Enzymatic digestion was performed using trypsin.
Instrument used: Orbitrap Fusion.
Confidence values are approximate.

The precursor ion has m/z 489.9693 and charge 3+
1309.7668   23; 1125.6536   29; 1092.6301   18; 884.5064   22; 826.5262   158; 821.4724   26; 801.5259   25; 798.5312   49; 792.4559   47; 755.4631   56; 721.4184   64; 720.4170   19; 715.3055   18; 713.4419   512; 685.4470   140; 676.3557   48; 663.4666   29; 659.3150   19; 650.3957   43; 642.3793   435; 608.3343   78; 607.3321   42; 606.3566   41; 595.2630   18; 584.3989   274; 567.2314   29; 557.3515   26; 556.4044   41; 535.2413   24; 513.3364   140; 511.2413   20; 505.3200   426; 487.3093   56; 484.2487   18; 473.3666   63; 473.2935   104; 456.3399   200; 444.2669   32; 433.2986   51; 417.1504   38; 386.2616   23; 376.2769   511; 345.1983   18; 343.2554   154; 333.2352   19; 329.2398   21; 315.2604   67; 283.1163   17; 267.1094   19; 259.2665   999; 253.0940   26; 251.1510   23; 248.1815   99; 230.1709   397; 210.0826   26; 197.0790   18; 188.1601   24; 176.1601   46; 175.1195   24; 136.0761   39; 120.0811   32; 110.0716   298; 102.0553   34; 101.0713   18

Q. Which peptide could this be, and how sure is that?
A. [TMT6plex]-ILQELHEK[TMT6plex]
Probability correct: 99%

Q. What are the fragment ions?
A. 101.0713 -> imm. Q | 102.0553 -> imm. E | 110.0716 -> imm. H | 230.1709 -> whole tag | 251.1510 -> int LH | 267.1094 -> int HE | 315.2604 -> a1 | 343.2554 -> b1 | 376.2769 -> y1 | 456.3399 -> b2 | 473.2935 -> b6-H2O^2 | 487.3093 -> y2-H2O | 505.3200 -> y2 | 556.4044 -> a3 | 584.3989 -> b3 | 642.3793 -> y3 | 685.4470 -> a4 | 713.4419 -> b4 | 755.4631 -> y4 | 798.5312 -> a5 | 826.5262 -> b5 | 884.5064 -> y5 | 1092.6301 -> b7 | 1125.6536 -> y7

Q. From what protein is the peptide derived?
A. Putative adenine deaminase YerA (yerA, O34909), residues 263 to 270.

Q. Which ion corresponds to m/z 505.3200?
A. Ion y2 is the peak at m/z 505.3200: the last 2 residues (EK), charge 1+.

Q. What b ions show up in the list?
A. b1, b2, b3, b4, b5 and b7.

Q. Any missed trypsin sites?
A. There are none.